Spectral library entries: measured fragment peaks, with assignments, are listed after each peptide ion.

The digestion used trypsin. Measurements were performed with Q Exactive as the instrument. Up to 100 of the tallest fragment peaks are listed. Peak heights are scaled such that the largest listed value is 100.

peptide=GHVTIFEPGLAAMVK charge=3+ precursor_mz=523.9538
110.0719 11 imm H
120.0810 100 imm F
127.0867 4 PG-28 internal
129.1025 12 y1-18
130.0866 11 y1-17
143.1176 3 GL-28 internal
147.1125 24 y1
155.0814 26 PG internal
155.1176 2
157.1335 3 LA-28 internal
159.0920 3
167.0925 7 a2
171.1128 3 GL internal
172.1077 3
175.1192 8
178.0612 4
183.1494 3
185.1288 3 LA internal
195.0875 44 b2
197.1284 2 TI-18 internal
199.1802 21
203.0849 3 AM internal
209.0928 3
215.1390 3 TI internal
219.1162 11
227.1754 21
229.0991 2
237.1333 3 HV internal
240.1708 7
242.1498 7 GLA internal
244.1647 5
246.1810 16 y2
247.1108 13
249.1241 3 FE-28 internal
256.1655 2 LAA internal
257.6531 2
261.1592 2 IF internal
268.1654 16 PGL internal
274.1214 12 AAM internal
276.1448 4 b3-18
277.1181 8 FE internal
294.1559 31 b3
296.1967 6
311.2082 8
313.1868 8 GLAA internal
339.2011 13 PGLA internal
342.1527 3
345.1935 3
351.2032 3
360.1969 8 y3-17
360.7072 2
373.1883 3 AAMV internal
377.1874 34
379.2027 3
382.2437 7
391.2092 4
393.7312 48 y8^2
394.7274 4
395.2039 30 b4
410.2399 27 PGLAA internal
416.2297 2
436.2671 3
444.2279 8
448.2592 19 y4
450.2346 3
460.2172 2
462.2828 3
465.2840 12
480.2939 9 a5
490.2770 47 b5-18
497.2533 3
505.2723 2
508.2886 33 b5
513.2858 4
519.2952 28 y5
521.2740 4
541.2793 21 PGLAAM internal
556.2917 3
574.3027 3
612.3520 3
623.3604 3
627.3661 7 a6
632.3811 15 y6
637.3453 9 b6-18
640.3530 10
653.3035 4
655.3564 24 b6
657.3453 4
688.4126 31
689.4026 49 y7
719.4074 9
720.4137 19
756.4161 3
766.3875 2 b7-18
781.3414 3
784.4039 10 b7
786.4533 55 y8
801.4977 9
819.4828 12
897.4813 3 y9-18
Conf.: 99%

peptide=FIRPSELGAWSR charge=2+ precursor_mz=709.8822
101.0713 100
102.0554 8 imm E
104.0533 14
110.0715 33
112.0871 31 imm R-17
115.0862 11
116.0704 6
120.0809 64 imm F
129.0659 14
129.1024 58
130.0648 5
130.0863 9
131.1179 7
136.0755 38
147.1127 15
155.0813 8
157.1091 5 y1-18
157.1334 47
158.0924 16 y1-17
159.0919 49 imm W
169.0971 6
169.1337 36
171.0764 5
171.1125 8
173.1285 7
175.1186 87 y1
183.1134 30
185.1288 34
185.1647 16
195.0765 7
197.1280 5
200.1385 6
201.0873 5
201.1235 21
215.1387 8
217.1366 32
223.1070 5
226.1181 19
228.1339 57
229.1172 9
233.1655 56 a2
235.0756 18
242.1125 7
242.1506 19 LGA internal
245.1294 40
253.1649 6
260.1425 8
261.1596 20 b2
263.1049 31
286.1420 16
303.1767 64
313.1882 17
343.1634 6
346.1086 5
364.1176 16
389.1853 6
389.2682 5 a3
400.2350 6 b3-17
417.1798 6
417.2598 43 b3
442.2338 7 b8-17^2
504.2081 24
527.3192 5
544.3229 8
553.2704 7
565.2721 8
569.3047 8
571.2905 17 y10-17^2
608.2950 9
608.7982 9
617.2959 6
632.2982 8
645.3716 24
689.3704 21 y6
692.4530 35
700.8788 31 precursor-18^2
701.3701 25 precursor-17^2
730.3826 10 b6
736.3543 6
780.4396 17
793.3813 7
846.3986 17
851.4904 8
864.4404 21
905.4465 6 y8
943.5292 16 a9
959.4763 8
971.5262 25 b9
972.5178 18
1002.4995 96 y9
1105.5260 63
1129.6052 9
1141.5743 17 y10-17
1186.6030 16
1252.6327 7
Conf.: 98%

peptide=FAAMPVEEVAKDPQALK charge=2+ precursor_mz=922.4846
129.1024 6 y1-18
130.0865 2 y1-17
136.0760 3
147.1127 7 y1
157.1336 1
169.1335 12 PV-28 internal
175.1189 5
191.1175 8 a2
197.1281 10 PV internal
200.1033 2 QA internal
207.1128 2
219.1125 47 b2
226.1179 7 PQ internal
235.1076 2
242.1498 3
245.1289 7
257.1269 3
259.0923 2 EE internal
260.1967 5 y2
271.1395 4
290.1495 100 b3
291.1486 8
297.1560 12 PQA internal
304.1284 4
313.1878 2 QAL internal
316.1650 1
326.1701 12 PVE internal
328.1667 4 MPV internal
331.2340 11 y3
345.1925 13
358.1610 3 VEE internal
387.2014 3
393.1947 5 a4
410.2396 9 PQAL internal
412.1789 3
421.1863 3 b4
427.2179 2
455.2126 17 PVEE internal
470.2456 1
486.2743 2
495.2584 1
518.2481 3 b5
525.2677 2
526.2891 2
554.2806 11 PVEEV internal
556.3450 77 y5
581.2934 1
582.7974 2
597.3251 1
605.3268 2 y11-18^2
614.3320 4 y11^2
625.3180 7 PVEEVA internal
637.3035 8
653.3547 2 y6-18
663.8670 3 y12^2
671.3683 14 y6
683.4104 7
703.8684 1
708.3447 5
712.3923 38 y13^2
724.3948 3
753.4084 5
754.4257 1
765.3628 11
777.9114 4 y14^2
799.4720 9 y7
813.4323 3 y15^2
813.9313 4 y15^2+i
843.4418 1
850.4269 6
868.4391 25
870.5016 16 y8
912.4329 4
941.5048 1
948.5516 3
952.5022 1
969.5729 11 y9
999.4708 6
1045.6067 10
1046.6027 11
1056.4789 3
1057.4893 3
1093.5522 1
1098.6163 9 y10
1113.5077 3
1115.5264 1
1147.6471 3
1164.5891 6
1170.5309 4
1209.6323 2
1227.6725 11
1228.6537 6
1277.6594 6
1284.5702 9
1285.5531 6
1288.6270 9 b12
1316.7316 2
1326.7206 6 y12
1405.7670 3 y13-18
1423.7803 50 y13
Conf.: 99%

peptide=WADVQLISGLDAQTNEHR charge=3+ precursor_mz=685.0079
147.1129 12
157.1338 10
158.0964 19
159.0914 59 imm W
170.0600 19
175.1192 19 y1
183.1131 21
185.1289 11
187.0721 16
187.1081 17
199.1805 15
200.1392 16
201.1233 8
205.0974 11
207.1129 10
211.1078 18
213.1029 15
214.1549 9
215.1029 9
226.0819 10
228.1344 60
230.1291 19 a2
235.1075 10
240.1339 10 ISG-18 internal
241.0969 16
242.1495 17
243.1092 27
258.1245 15 b2
258.1461 24 ISG internal
261.1237 11
275.1718 13
277.1174 19
286.1398 14 ADV internal
312.1778 25 y2
316.1663 12
334.1401 25
339.1659 9
341.2186 8 VQL internal
342.1763 12
343.1606 34 DVQ internal
352.1501 9
355.1588 9
356.1246 25
356.1941 20
373.1465 28 b3
381.1500 13 NEH internal
393.2140 12
410.2386 9
421.1719 11
422.2405 16
448.2390 11
456.2469 15 DVQL internal
474.2337 12
480.2174 17
494.2354 12
499.2157 12
515.2238 12
536.2844 24
555.2623 18 y4
565.3086 11
579.2914 12
583.2552 11 b5-17
593.3036 19
607.3173 11
614.2880 11 y11^2
621.3038 10
635.3509 16
656.3094 31 y5
692.3708 12
696.3380 10 b6-17
706.3878 12
713.3660 9 b6
749.3536 8
767.3493 9 y6-17
784.3666 21 y6
798.4161 12
800.9277 16
803.4090 10
805.4535 12
821.3911 10
850.4694 13
855.4072 39 y7
878.4399 9
895.4673 100 b8-18
905.9803 11
906.4808 13
916.4893 11
917.4754 17
933.5048 9
934.4762 11
970.4346 39 y8
1008.5521 54
1047.5585 10
1083.5229 9 y9
1121.6456 20
1140.5353 27 y10
1227.5677 71 y11
1258.6992 13
1340.6542 25 y12
1501.7820 9
Conf.: 99%

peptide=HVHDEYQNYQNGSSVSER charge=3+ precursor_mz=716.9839
175.1189 16 y1
235.1438 12
237.1342 23 b2
282.7066 11
295.6319 12
377.1672 13
391.1964 31 y3
399.6815 18
441.6955 12
455.1996 24 b7^2
512.2179 41 b8^2
522.8489 16
569.9815 18
598.0349 100
614.6176 17
618.2558 19 b5
620.3162 70
639.4829 24
645.6210 61
665.3249 14
675.5920 21
721.3401 54 y7
722.3530 21
733.3699 22
781.3322 23 b6
797.3535 16
835.3894 87 y8
909.3724 17 b7
946.4155 45 y9-17
963.4506 51 y9
964.4413 16
1023.4256 16 b8
1024.4399 19
1126.5032 17 y10
Conf.: 99%

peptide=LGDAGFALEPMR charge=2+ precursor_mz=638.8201
89.0603 82
101.0714 5
103.0757 11
104.0533 11 imm M
110.0717 18
112.0874 3 imm R-17
113.0601 3
115.0869 10
120.0812 40 imm F
127.0869 3
129.1024 22
130.0861 10
131.0705 38
133.0861 100
136.0760 30
141.0657 4
143.1178 51 a2
147.1019 3
147.1132 12
157.1335 3
158.0922 5 y1-17
159.0775 7
159.0914 5
159.1124 5
163.0968 10
169.1334 3
171.1127 39 b2
173.0562 3
173.1284 8
175.0974 30
175.1191 36 y1
177.1127 31
183.1129 3
185.0923 4
185.1285 5
185.1651 3
187.0718 13
187.1086 4
187.1448 15
197.1281 4
199.1804 9
201.1237 11
207.1238 3
212.1026 3
215.1031 3
215.1387 5
219.1233 9
221.1393 5
226.1193 3
228.1349 33
229.1178 3
242.1508 3
244.0931 10 GDA internal
258.1437 9 a3
276.1341 8 AGF internal
283.1020 3
286.1396 60 b3
288.2016 3
299.1698 3
300.1548 3
312.1559 3
313.2235 8
329.1826 8 a4
357.1773 12 b4
386.1862 11 y3-17
403.2126 33 y3
414.2008 3 b5
502.3367 4
532.2530 9 y4
551.2934 8
570.2974 8
644.2954 4
645.3364 24 y5
680.3336 4
688.3970 17
716.3758 36 y6
751.4236 3
767.3706 30
789.4456 35
797.4257 10
834.4615 3
857.4268 5
863.4451 17 y7
879.4674 5
880.4468 5
903.4869 3
920.4786 52
937.4742 38
954.4442 3
991.5175 32
1090.6201 3
1107.5735 20
1108.5605 3
1163.5481 4 y11
Conf.: 99%